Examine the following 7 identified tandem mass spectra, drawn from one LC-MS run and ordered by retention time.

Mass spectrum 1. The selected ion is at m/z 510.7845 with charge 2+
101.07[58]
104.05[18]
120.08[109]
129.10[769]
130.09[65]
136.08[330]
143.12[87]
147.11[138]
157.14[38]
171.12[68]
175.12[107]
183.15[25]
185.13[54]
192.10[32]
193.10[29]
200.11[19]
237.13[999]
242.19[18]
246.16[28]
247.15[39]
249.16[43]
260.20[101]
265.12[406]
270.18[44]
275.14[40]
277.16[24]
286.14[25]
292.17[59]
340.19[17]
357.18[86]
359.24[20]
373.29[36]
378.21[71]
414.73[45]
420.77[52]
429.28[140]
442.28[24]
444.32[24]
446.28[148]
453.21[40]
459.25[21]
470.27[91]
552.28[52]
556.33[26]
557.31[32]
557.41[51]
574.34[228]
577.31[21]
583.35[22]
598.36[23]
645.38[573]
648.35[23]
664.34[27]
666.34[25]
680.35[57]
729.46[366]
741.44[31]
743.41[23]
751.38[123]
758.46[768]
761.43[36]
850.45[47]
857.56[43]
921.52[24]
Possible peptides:
  GLVAQVYDR (prob. 90%)
Explained peaks:
101.07[58] [imm. Q]
104.05[18] [unassigned]
120.08[109] [unassigned]
129.10[769] [unassigned]
130.09[65] [unassigned]
136.08[330] [imm. Y]
143.12[87] [a2]
147.11[138] [unassigned]
157.14[38] [unassigned]
171.12[68] [b2]
175.12[107] [y1]
183.15[25] [unassigned]
185.13[54] [unassigned]
192.10[32] [unassigned]
193.10[29] [unassigned]
200.11[19] [unassigned]
237.13[999] [unassigned]
242.19[18] [a3]
246.16[28] [unassigned]
247.15[39] [unassigned]
249.16[43] [unassigned]
260.20[101] [unassigned]
265.12[406] [unassigned]
270.18[44] [b3]
275.14[40] [unassigned]
277.16[24] [unassigned]
286.14[25] [unassigned]
292.17[59] [unassigned]
340.19[17] [unassigned]
357.18[86] [unassigned]
359.24[20] [unassigned]
373.29[36] [unassigned]
378.21[71] [unassigned]
414.73[45] [unassigned]
420.77[52] [unassigned]
429.28[140] [unassigned]
442.28[24] [unassigned]
444.32[24] [unassigned]
446.28[148] [unassigned]
453.21[40] [y3]
459.25[21] [unassigned]
470.27[91] [unassigned]
552.28[52] [y4]
556.33[26] [unassigned]
557.31[32] [unassigned]
557.41[51] [unassigned]
574.34[228] [unassigned]
577.31[21] [unassigned]
583.35[22] [unassigned]
598.36[23] [unassigned]
645.38[573] [unassigned]
648.35[23] [unassigned]
664.34[27] [unassigned]
666.34[25] [unassigned]
680.35[57] [y5]
729.46[366] [unassigned]
741.44[31] [unassigned]
743.41[23] [unassigned]
751.38[123] [y6]
758.46[768] [unassigned]
761.43[36] [unassigned]
850.45[47] [y7]
857.56[43] [unassigned]
921.52[24] [unassigned]

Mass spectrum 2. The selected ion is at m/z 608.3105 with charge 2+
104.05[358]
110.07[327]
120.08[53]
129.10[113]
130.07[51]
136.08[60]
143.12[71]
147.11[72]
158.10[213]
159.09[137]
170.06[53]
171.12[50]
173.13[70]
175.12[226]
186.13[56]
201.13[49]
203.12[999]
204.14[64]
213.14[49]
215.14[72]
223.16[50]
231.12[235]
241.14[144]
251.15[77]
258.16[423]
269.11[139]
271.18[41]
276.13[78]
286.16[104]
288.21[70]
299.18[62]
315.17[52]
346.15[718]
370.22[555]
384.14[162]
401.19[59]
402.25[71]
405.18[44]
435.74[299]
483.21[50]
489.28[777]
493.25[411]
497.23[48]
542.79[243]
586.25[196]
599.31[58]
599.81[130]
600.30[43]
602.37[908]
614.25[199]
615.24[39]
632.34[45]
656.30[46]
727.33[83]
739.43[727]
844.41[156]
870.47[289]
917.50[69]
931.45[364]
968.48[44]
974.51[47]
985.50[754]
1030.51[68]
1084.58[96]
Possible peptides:
  MVDMHISNLR (prob. 99%)
Explained peaks:
104.05[358] [imm. M]
110.07[327] [imm. H]
120.08[53] [unassigned]
129.10[113] [unassigned]
130.07[51] [unassigned]
136.08[60] [unassigned]
143.12[71] [unassigned]
147.11[72] [unassigned]
158.10[213] [unassigned]
159.09[137] [unassigned]
170.06[53] [unassigned]
171.12[50] [unassigned]
173.13[70] [IS-CO internal]
175.12[226] [y1]
186.13[56] [unassigned]
201.13[49] [IS internal]
203.12[999] [a2]
204.14[64] [unassigned]
213.14[49] [unassigned]
215.14[72] [unassigned]
223.16[50] [HI-CO internal]
231.12[235] [b2]
241.14[144] [unassigned]
251.15[77] [HI internal]
258.16[423] [unassigned]
269.11[139] [unassigned]
271.18[41] [y2-NH3]
276.13[78] [unassigned]
286.16[104] [unassigned]
288.21[70] [y2]
299.18[62] [unassigned]
315.17[52] [ISN internal]
346.15[718] [b3]
370.22[555] [y6++]
384.14[162] [DMH internal]
401.19[59] [unassigned]
402.25[71] [y3]
405.18[44] [unassigned]
435.74[299] [y7++]
483.21[50] [VDMH internal]
489.28[777] [y4]
493.25[411] [y8++]
497.23[48] [DMHI internal]
542.79[243] [y9++]
586.25[196] [a5]
599.31[58] [precursor-H2O++]
599.81[130] [unassigned]
600.30[43] [unassigned]
602.37[908] [y5]
614.25[199] [b5]
615.24[39] [unassigned]
632.34[45] [unassigned]
656.30[46] [unassigned]
727.33[83] [b6]
739.43[727] [y6]
844.41[156] [unassigned]
870.47[289] [y7]
917.50[69] [unassigned]
931.45[364] [unassigned]
968.48[44] [unassigned]
974.51[47] [unassigned]
985.50[754] [y8]
1030.51[68] [unassigned]
1084.58[96] [y9]
Probable co-eluting peptide: WVSPDQLDEK (2+), giving 147.11 [y1]; 286.16 [b2]; 632.34 [y5]; 844.41 [y7]; 931.45 [y8]; 1030.51 [y9]

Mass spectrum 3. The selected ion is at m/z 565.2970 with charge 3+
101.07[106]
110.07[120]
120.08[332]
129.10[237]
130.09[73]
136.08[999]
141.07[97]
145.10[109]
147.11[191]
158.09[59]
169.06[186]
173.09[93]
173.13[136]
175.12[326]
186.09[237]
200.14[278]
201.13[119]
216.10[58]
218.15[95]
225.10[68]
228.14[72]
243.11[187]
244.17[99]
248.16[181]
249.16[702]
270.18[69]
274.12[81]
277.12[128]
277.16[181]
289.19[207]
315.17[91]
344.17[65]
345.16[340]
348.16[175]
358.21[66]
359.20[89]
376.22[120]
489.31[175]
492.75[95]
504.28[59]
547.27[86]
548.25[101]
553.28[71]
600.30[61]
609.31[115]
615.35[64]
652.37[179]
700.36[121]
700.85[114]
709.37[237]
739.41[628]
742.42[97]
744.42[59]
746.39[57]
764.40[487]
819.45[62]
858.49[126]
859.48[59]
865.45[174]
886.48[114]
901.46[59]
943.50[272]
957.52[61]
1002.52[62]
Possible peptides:
  YLTVTNHTPYTLDR (prob. 90%)
Explained peaks:
101.07[106] [unassigned]
110.07[120] [imm. H]
120.08[332] [unassigned]
129.10[237] [unassigned]
130.09[73] [unassigned]
136.08[999] [imm. Y]
141.07[97] [unassigned]
145.10[109] [unassigned]
147.11[191] [unassigned]
158.09[59] [y1-NH3]
169.06[186] [unassigned]
173.09[93] [unassigned]
173.13[136] [unassigned]
175.12[326] [y1]
186.09[237] [unassigned]
200.14[278] [unassigned]
201.13[119] [unassigned]
216.10[58] [unassigned]
218.15[95] [unassigned]
225.10[68] [unassigned]
228.14[72] [unassigned]
243.11[187] [unassigned]
244.17[99] [unassigned]
248.16[181] [unassigned]
249.16[702] [a2]
270.18[69] [unassigned]
274.12[81] [unassigned]
277.12[128] [unassigned]
277.16[181] [b2]
289.19[207] [unassigned]
315.17[91] [VTN internal]
344.17[65] [unassigned]
345.16[340] [unassigned]
348.16[175] [unassigned]
358.21[66] [unassigned]
359.20[89] [unassigned]
376.22[120] [unassigned]
489.31[175] [unassigned]
492.75[95] [y8-H2O++]
504.28[59] [y4]
547.27[86] [unassigned]
548.25[101] [unassigned]
553.28[71] [unassigned]
600.30[61] [y10-H2O++]
609.31[115] [y10++]
615.35[64] [unassigned]
652.37[179] [unassigned]
700.36[121] [y12-H2O++]
700.85[114] [y12-NH3++]
709.37[237] [y12++]
739.41[628] [unassigned]
742.42[97] [unassigned]
744.42[59] [unassigned]
746.39[57] [y6-H2O]
764.40[487] [y6]
819.45[62] [unassigned]
858.49[126] [unassigned]
859.48[59] [unassigned]
865.45[174] [y7]
886.48[114] [unassigned]
901.46[59] [unassigned]
943.50[272] [unassigned]
957.52[61] [unassigned]
1002.52[62] [y8]

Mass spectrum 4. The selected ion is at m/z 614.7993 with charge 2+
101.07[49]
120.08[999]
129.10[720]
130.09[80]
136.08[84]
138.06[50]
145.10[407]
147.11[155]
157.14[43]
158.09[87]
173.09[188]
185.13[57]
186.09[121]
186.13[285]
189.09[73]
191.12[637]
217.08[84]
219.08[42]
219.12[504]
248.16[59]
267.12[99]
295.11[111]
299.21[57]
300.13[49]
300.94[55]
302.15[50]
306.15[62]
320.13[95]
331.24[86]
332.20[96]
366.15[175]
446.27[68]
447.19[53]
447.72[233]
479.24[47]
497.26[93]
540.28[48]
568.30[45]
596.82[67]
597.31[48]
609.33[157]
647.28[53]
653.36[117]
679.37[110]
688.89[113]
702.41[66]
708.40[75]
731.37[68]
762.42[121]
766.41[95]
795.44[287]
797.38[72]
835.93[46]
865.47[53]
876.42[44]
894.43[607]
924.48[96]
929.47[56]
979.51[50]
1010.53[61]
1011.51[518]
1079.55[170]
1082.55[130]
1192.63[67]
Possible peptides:
  NANYSPLM(ox)FR (prob. 90%)
Explained peaks:
101.07[49] [unassigned]
120.08[999] [imm. F]
129.10[720] [unassigned]
130.09[80] [unassigned]
136.08[84] [imm. Y]
138.06[50] [unassigned]
145.10[407] [unassigned]
147.11[155] [unassigned]
157.14[43] [unassigned]
158.09[87] [a2]
173.09[188] [unassigned]
185.13[57] [unassigned]
186.09[121] [b2]
186.13[285] [unassigned]
189.09[73] [unassigned]
191.12[637] [unassigned]
217.08[84] [unassigned]
219.08[42] [unassigned]
219.12[504] [unassigned]
248.16[59] [unassigned]
267.12[99] [unassigned]
295.11[111] [unassigned]
299.21[57] [unassigned]
300.13[49] [b3]
300.94[55] [unassigned]
302.15[50] [unassigned]
306.15[62] [unassigned]
320.13[95] [unassigned]
331.24[86] [unassigned]
332.20[96] [unassigned]
366.15[175] [unassigned]
446.27[68] [unassigned]
447.19[53] [unassigned]
447.72[233] [unassigned]
479.24[47] [unassigned]
497.26[93] [unassigned]
540.28[48] [unassigned]
568.30[45] [unassigned]
596.82[67] [unassigned]
597.31[48] [unassigned]
609.33[157] [unassigned]
647.28[53] [b6]
653.36[117] [unassigned]
679.37[110] [y5]
688.89[113] [unassigned]
702.41[66] [y6-CH4SO]
708.40[75] [unassigned]
731.37[68] [unassigned]
762.42[121] [unassigned]
766.41[95] [y6]
795.44[287] [unassigned]
797.38[72] [unassigned]
835.93[46] [unassigned]
865.47[53] [y7-CH4SO]
876.42[44] [unassigned]
894.43[607] [unassigned]
924.48[96] [unassigned]
929.47[56] [y7]
979.51[50] [y8-CH4SO]
1010.53[61] [unassigned]
1011.51[518] [unassigned]
1079.55[170] [unassigned]
1082.55[130] [unassigned]
1192.63[67] [unassigned]

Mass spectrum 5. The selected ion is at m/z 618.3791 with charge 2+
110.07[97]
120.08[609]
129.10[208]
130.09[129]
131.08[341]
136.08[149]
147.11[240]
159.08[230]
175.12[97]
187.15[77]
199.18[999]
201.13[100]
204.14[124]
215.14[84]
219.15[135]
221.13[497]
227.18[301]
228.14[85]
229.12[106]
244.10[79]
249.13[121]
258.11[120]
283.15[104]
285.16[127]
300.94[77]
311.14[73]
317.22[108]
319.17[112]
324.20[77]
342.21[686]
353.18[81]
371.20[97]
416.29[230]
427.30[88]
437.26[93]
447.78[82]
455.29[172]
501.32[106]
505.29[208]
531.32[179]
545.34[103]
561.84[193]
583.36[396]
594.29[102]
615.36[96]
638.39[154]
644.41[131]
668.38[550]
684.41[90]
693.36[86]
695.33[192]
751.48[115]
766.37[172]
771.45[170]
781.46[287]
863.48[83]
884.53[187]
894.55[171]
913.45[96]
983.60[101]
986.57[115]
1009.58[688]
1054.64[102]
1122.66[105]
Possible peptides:
  IIDLIHDVGLK (prob. 99%)
Explained peaks:
110.07[97] [imm. H]
120.08[609] [unassigned]
129.10[208] [y1-H2O]
130.09[129] [y1-NH3]
131.08[341] [unassigned]
136.08[149] [unassigned]
147.11[240] [y1]
159.08[230] [unassigned]
175.12[97] [unassigned]
187.15[77] [unassigned]
199.18[999] [a2]
201.13[100] [ID-CO internal]
204.14[124] [unassigned]
215.14[84] [unassigned]
219.15[135] [unassigned]
221.13[497] [unassigned]
227.18[301] [b2]
228.14[85] [unassigned]
229.12[106] [ID internal]
244.10[79] [unassigned]
249.13[121] [unassigned]
258.11[120] [unassigned]
283.15[104] [unassigned]
285.16[127] [unassigned]
300.94[77] [unassigned]
311.14[73] [unassigned]
317.22[108] [y3]
319.17[112] [unassigned]
324.20[77] [b3-H2O]
342.21[686] [b3]
353.18[81] [unassigned]
371.20[97] [unassigned]
416.29[230] [y4]
427.30[88] [unassigned]
437.26[93] [unassigned]
447.78[82] [y8++]
455.29[172] [b4]
501.32[106] [unassigned]
505.29[208] [y9++]
531.32[179] [y5]
545.34[103] [unassigned]
561.84[193] [y10++]
583.36[396] [unassigned]
594.29[102] [unassigned]
615.36[96] [unassigned]
638.39[154] [unassigned]
644.41[131] [unassigned]
668.38[550] [y6]
684.41[90] [unassigned]
693.36[86] [unassigned]
695.33[192] [unassigned]
751.48[115] [unassigned]
766.37[172] [unassigned]
771.45[170] [unassigned]
781.46[287] [y7]
863.48[83] [unassigned]
884.53[187] [unassigned]
894.55[171] [y8]
913.45[96] [unassigned]
983.60[101] [unassigned]
986.57[115] [unassigned]
1009.58[688] [y9]
1054.64[102] [unassigned]
1122.66[105] [y10]
Probable co-eluting peptide: SALNGLELAVLSTPPNKK (3+), giving 159.08 [b2]; 583.36 [y5]; 684.41 [y6]; 771.45 [y7]; 884.53 [y8]; 983.60 [y9]; 1054.64 [y10]

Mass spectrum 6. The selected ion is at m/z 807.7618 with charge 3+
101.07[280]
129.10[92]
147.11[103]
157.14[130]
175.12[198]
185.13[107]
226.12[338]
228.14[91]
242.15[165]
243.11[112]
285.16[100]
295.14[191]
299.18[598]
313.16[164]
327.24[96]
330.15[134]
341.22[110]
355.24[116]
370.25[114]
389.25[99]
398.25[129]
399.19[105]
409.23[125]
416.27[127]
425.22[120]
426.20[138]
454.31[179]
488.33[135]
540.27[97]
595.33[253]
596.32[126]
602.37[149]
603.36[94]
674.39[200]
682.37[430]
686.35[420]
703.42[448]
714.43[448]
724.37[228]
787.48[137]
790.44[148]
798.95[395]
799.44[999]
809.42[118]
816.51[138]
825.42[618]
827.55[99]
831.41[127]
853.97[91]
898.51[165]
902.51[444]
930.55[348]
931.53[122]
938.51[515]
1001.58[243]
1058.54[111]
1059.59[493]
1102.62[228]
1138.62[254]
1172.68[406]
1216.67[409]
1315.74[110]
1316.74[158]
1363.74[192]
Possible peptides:
  WSSQSALAVGAPQSLITESVYAR (prob. 90%)
Explained peaks:
101.07[280] [imm. Q]
129.10[92] [unassigned]
147.11[103] [unassigned]
157.14[130] [unassigned]
175.12[198] [y1]
185.13[107] [unassigned]
226.12[338] [GAP internal]
228.14[91] [AVG internal]
242.15[165] [unassigned]
243.11[112] [unassigned]
285.16[100] [unassigned]
295.14[191] [PQS-H2O internal]
299.18[598] [AVGA internal]
313.16[164] [PQS internal]
327.24[96] [unassigned]
330.15[134] [unassigned]
341.22[110] [LAVG internal]
355.24[116] [ALAV internal]
370.25[114] [unassigned]
389.25[99] [unassigned]
398.25[129] [unassigned]
399.19[105] [unassigned]
409.23[125] [unassigned]
416.27[127] [unassigned]
425.22[120] [unassigned]
426.20[138] [unassigned]
454.31[179] [unassigned]
488.33[135] [unassigned]
540.27[97] [unassigned]
595.33[253] [y5]
596.32[126] [unassigned]
602.37[149] [unassigned]
603.36[94] [unassigned]
674.39[200] [unassigned]
682.37[430] [y12++]
686.35[420] [unassigned]
703.42[448] [unassigned]
714.43[448] [unassigned]
724.37[228] [y6]
787.48[137] [unassigned]
790.44[148] [unassigned]
798.95[395] [unassigned]
799.44[999] [unassigned]
809.42[118] [unassigned]
816.51[138] [unassigned]
825.42[618] [y7]
827.55[99] [unassigned]
831.41[127] [b8]
853.97[91] [unassigned]
898.51[165] [unassigned]
902.51[444] [unassigned]
930.55[348] [unassigned]
931.53[122] [unassigned]
938.51[515] [y8]
1001.58[243] [unassigned]
1058.54[111] [b11]
1059.59[493] [unassigned]
1102.62[228] [unassigned]
1138.62[254] [y10]
1172.68[406] [unassigned]
1216.67[409] [unassigned]
1315.74[110] [unassigned]
1316.74[158] [unassigned]
1363.74[192] [y12]
Probable co-eluting peptide: QNSILENITSVQLR (2+), giving 243.11 [b2]; 330.15 [b3]; 416.27 [y3]; 602.37 [y5]; 703.42 [y6]; 816.51 [y7]; 930.55 [y8]; 1059.59 [y9]; 1172.68 [y10]

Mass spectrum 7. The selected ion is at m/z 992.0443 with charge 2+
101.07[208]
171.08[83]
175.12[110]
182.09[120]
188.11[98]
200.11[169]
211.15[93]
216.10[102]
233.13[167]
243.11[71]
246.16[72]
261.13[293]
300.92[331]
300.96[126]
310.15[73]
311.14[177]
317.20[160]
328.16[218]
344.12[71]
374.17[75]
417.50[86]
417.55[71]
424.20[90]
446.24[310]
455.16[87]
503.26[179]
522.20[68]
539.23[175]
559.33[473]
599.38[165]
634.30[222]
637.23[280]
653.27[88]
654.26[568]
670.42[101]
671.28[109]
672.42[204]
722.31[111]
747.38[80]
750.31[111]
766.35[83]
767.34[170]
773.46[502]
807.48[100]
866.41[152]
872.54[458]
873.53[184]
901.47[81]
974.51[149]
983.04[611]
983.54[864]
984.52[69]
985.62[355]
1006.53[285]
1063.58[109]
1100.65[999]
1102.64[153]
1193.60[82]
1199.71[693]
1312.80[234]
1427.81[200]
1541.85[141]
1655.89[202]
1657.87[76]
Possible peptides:
  QAQNNDLVDIVTIIEAAR (prob. 99%)
Explained peaks:
101.07[208] [a1]
171.08[83] [unassigned]
175.12[110] [y1]
182.09[120] [b2-H2O]
188.11[98] [unassigned]
200.11[169] [b2]
211.15[93] [unassigned]
216.10[102] [unassigned]
233.13[167] [unassigned]
243.11[71] [QN internal]
246.16[72] [y2]
261.13[293] [unassigned]
300.92[331] [unassigned]
300.96[126] [unassigned]
310.15[73] [b3-H2O]
311.14[177] [b3-NH3]
317.20[160] [y3]
328.16[218] [b3]
344.12[71] [NND internal]
374.17[75] [unassigned]
417.50[86] [unassigned]
417.55[71] [unassigned]
424.20[90] [b4-H2O]
446.24[310] [y4]
455.16[87] [unassigned]
503.26[179] [unassigned]
522.20[68] [unassigned]
539.23[175] [b5-NH3]
559.33[473] [y5]
599.38[165] [unassigned]
634.30[222] [unassigned]
637.23[280] [unassigned]
653.27[88] [b6-H2O]
654.26[568] [b6-NH3]
670.42[101] [unassigned]
671.28[109] [b6]
672.42[204] [y6]
722.31[111] [unassigned]
747.38[80] [unassigned]
750.31[111] [unassigned]
766.35[83] [b7-H2O]
767.34[170] [b7-NH3]
773.46[502] [y7]
807.48[100] [unassigned]
866.41[152] [b8-NH3]
872.54[458] [y8]
873.53[184] [unassigned]
901.47[81] [unassigned]
974.51[149] [unassigned]
983.04[611] [precursor-H2O++]
983.54[864] [precursor-NH3++]
984.52[69] [unassigned]
985.62[355] [y9]
1006.53[285] [unassigned]
1063.58[109] [unassigned]
1100.65[999] [y10]
1102.64[153] [unassigned]
1193.60[82] [b11-NH3]
1199.71[693] [y11]
1312.80[234] [y12]
1427.81[200] [y13]
1541.85[141] [y14]
1655.89[202] [unassigned]
1657.87[76] [unassigned]

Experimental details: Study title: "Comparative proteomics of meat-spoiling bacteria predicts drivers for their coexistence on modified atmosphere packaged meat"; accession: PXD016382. Sample conditions: material: bacterial cells; medium: meat simulation medium; time: exponential growth phase. Protease: trypsin. Measured on Q Exactive HF-X (HCD).